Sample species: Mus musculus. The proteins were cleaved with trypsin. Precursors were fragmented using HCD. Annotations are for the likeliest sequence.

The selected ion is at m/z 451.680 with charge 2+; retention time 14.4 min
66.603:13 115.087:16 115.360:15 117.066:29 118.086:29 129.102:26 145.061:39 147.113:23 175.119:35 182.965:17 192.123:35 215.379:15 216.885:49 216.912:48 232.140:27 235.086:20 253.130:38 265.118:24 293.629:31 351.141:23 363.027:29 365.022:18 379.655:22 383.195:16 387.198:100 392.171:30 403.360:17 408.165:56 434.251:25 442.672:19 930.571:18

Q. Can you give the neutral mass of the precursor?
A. M = (m/z − 1.00728) × 2 = 901.345 Da.

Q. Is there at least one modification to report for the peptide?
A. Yep: carbamidomethylation on C7.

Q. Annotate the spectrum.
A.
117.066,a2
145.061,b2
175.119,y1
232.140,y2
265.118,y4^2
293.629,y5^2
351.141,y6^2
379.655,y7^2
392.171,y3
408.165,y8^2
442.672,precursor-18^2

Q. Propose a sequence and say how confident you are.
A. SGGDGHC(cam)GR
Assignment confidence: 99%

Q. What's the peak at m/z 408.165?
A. It is y8^2 at m/z 408.165: the last 8 residues (GGDGHCGR), charge 2+.